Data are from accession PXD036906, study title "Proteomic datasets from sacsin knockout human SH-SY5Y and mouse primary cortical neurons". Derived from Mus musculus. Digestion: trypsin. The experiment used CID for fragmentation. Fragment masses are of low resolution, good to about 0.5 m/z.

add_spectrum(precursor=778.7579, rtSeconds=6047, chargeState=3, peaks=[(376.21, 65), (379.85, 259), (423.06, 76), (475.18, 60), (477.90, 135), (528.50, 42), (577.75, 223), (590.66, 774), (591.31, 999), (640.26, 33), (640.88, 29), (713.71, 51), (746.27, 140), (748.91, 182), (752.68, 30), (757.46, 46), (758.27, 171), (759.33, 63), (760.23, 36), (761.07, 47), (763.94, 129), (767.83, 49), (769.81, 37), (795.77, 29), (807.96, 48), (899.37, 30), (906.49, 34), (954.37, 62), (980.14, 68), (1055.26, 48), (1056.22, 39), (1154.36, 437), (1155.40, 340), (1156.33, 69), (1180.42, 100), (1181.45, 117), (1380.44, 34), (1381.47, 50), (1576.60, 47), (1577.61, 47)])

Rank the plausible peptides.
[TMT6plex]-WTYDPYVPEPVPWVK[TMT6plex]
Certainty: confident, 99%
Competing matches: n/a

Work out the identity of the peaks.
591.31 is y8^2+, 1154.36 is b7, 1155.40 is b7 isotope, 379.85 is y4^2+, 577.75 is b7^2+, 758.27 is y4, 477.90 is y6^2+, 1180.42 is y8, 376.21 is y1, 759.33 is y4 isotope, 954.37 is y6, 475.18 is y2, 1055.26 is b6, 1576.60 is b11, 1577.61 is b11 isotope, 1056.22 is b6 isotope, 1380.44 is b9, 640.26 is y9^2+

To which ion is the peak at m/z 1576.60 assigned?
The ion at m/z 1576.60 is b11, corresponding to the first 11 residues (WTYDPYVPEPV), charge 1+.

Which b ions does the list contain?
b6, b7, b9 and b11.